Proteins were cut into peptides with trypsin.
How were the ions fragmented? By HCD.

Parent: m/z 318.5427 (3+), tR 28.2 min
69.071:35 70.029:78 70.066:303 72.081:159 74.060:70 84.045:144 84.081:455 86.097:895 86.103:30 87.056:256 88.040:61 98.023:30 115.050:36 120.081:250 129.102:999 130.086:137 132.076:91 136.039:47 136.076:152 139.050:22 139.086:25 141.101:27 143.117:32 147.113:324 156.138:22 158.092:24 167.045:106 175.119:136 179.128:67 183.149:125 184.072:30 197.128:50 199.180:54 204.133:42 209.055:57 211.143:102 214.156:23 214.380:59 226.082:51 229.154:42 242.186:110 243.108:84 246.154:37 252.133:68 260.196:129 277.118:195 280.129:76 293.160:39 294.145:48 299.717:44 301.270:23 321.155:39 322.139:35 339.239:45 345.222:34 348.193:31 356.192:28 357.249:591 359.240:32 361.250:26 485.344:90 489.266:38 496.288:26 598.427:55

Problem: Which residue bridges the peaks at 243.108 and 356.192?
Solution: Gap of 113.084 observed, consistent with residue mass 113.084 for leucine or isoleucine (L/I).

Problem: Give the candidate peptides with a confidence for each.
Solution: NQILKPLK (99%)

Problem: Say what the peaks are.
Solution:
- 147.113: y_1
- 74.060: y_1(2+)
- 260.196: y_2
- 357.249: y_3
- 179.128: y_3(2+)
- 485.344: y_4
- 598.427: y_5
- 299.717: y_5(2+)
- 243.108: b_2
- 356.192: b_3
- 129.102: y_1-H2O
- 130.086: y_1-NH3
- 242.186: y_2-H2O
- 339.239: y_3-H2O
- 226.082: b_2-NH3
- 87.056: a_1
- 183.149: internal PL-CO
- 211.143: internal PL
- 70.066: immonium P
- 84.045: immonium Q-NH3
- 84.081: immonium K-NH3
- 86.097: immonium L/I